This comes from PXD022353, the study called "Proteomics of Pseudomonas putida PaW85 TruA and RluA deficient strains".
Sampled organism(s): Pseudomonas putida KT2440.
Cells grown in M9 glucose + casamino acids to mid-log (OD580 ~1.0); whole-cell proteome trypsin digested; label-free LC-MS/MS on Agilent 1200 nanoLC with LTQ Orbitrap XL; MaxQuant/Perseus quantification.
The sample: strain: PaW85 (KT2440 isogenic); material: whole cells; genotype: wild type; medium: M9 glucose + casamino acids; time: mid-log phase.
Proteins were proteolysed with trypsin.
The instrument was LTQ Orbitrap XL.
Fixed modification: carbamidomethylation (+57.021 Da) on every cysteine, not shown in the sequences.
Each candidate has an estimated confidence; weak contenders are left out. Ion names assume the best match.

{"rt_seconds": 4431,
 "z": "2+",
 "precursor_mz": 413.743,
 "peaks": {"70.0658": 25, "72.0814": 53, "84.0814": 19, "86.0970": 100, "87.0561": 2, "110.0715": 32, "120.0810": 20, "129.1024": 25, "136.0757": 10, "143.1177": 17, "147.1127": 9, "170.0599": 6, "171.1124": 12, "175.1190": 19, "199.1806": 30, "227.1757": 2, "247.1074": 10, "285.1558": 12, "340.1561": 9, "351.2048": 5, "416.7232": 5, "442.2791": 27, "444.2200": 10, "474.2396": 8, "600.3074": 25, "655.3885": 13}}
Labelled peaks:
m/z 175.12: y1
m/z 444.22: y4
m/z 600.31: y6
m/z 227.18: b2
m/z 199.18: a2
m/z 143.12: internal IG-CO
m/z 171.11: internal IG
m/z 70.07: imm P
m/z 72.08: imm V
m/z 86.10: imm L/I
Match: IIGVPGDR (prob. 85%)
Modified residues: none; Elemental formula: C36H63N11O11; Theoretical neutral mass: 825.4709 Da; Intensity explained: 58%; Protein: DNA topoisomerase 4 subunit A (parC, Q88DB5); Organism: Pseudomonas putida; Neutral mass: 825.471 Da; Order not shown by the fragments: G3-V4, P5-D7